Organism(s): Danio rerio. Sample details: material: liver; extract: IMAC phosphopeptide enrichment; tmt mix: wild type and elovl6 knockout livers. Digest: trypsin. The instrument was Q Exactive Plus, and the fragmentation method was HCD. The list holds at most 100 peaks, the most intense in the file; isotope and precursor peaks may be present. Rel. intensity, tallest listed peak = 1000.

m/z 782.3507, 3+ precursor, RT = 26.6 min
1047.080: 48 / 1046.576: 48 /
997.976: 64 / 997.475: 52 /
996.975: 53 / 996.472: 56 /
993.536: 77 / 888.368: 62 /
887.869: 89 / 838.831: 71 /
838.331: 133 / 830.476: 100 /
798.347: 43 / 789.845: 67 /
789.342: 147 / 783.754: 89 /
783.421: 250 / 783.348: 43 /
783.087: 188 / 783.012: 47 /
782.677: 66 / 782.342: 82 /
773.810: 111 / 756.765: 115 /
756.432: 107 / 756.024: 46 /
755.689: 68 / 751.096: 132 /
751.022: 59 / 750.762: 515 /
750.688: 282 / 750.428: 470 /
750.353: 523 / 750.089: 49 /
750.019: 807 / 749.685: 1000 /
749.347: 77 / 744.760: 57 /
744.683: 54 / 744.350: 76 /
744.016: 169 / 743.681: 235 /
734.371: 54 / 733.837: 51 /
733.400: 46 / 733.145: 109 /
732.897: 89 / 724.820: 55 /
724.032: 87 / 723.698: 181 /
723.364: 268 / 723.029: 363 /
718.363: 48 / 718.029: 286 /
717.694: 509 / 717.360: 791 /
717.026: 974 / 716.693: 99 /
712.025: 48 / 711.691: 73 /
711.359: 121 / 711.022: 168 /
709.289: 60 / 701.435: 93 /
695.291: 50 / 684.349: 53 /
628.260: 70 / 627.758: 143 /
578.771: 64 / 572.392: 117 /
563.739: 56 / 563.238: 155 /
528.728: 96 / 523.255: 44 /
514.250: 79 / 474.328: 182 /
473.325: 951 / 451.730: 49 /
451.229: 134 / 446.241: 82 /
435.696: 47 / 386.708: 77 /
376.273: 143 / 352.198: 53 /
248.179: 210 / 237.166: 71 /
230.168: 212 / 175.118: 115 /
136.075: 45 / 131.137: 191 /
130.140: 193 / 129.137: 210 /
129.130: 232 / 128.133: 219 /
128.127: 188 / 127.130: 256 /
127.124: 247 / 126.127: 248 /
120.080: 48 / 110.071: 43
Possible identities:
1. (tmt)-SETRS(ph)EGS(ph)EYEEVPK(tmt) - 95%
Theoretical neutral mass: 2344.0279 Da
Mass error: +1.0 ppm
Share of listed intensity explained: 50%
Backbone bonds with an ion: 10 of 14
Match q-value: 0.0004
From protein: Proline-rich coiled-coil 2A (prrc2a, A0A2R8PXX5)
Protein positions: 1436-1450
Order not shown by the fragments: S1-E2, T3-R4, E6-G7, S8-E9
Identified fragments:
* 749.69 = p-H3PO4+++
* 473.33 = y2
* 750.02 = p-H3PO4+++ 13C
* 750.35 = p-H3PO4+++ 13C2
* 750.69 = p-H3PO4+++ 13C3
* 127.13 = reporter ion
* 126.13 = reporter ion
* 127.12 = reporter ion
* 129.13 = reporter ion
* 128.13 = reporter ion
* 230.17 = tag ion
* 129.14 = reporter ion
* 130.14 = reporter ion
* 131.14 = reporter ion
* 128.13 = reporter ion
* 474.33 = y2 13C
* 563.24 = b8-H3PO4++
* 376.27 = y1
* 627.76 = b9-H3PO4++
* 451.23 = b6-H3PO4++
* 838.33 = b12-H3PO4++
* 572.39 = y3
* 773.81 = b11-H3PO4++
* 830.48 = y5
* 528.73 = b7++
* 701.44 = y4
* 887.87 = b13-H3PO4++
* 782.34 = p+++
* 446.24 = b2
* 993.54 = y6
* 386.71 = b5-H3PO4++
* 838.83 = b12-H3PO4++ 13C
* 237.17 = y2++
* 628.26 = b9-H3PO4++ 13C
* 782.68 = p+++ 13C
* 888.37 = b13-H3PO4++ 13C
* 709.29 = b10-H3PO4++
* 563.74 = b8-H3PO4++ 13C
* 352.20 = b4++
* 451.73 = b6-H3PO4++ 13C
* 435.70 = b5++
* 783.01 = p+++ 13C2
* 136.08 = Y immonium
* 783.35 = p+++ 13C3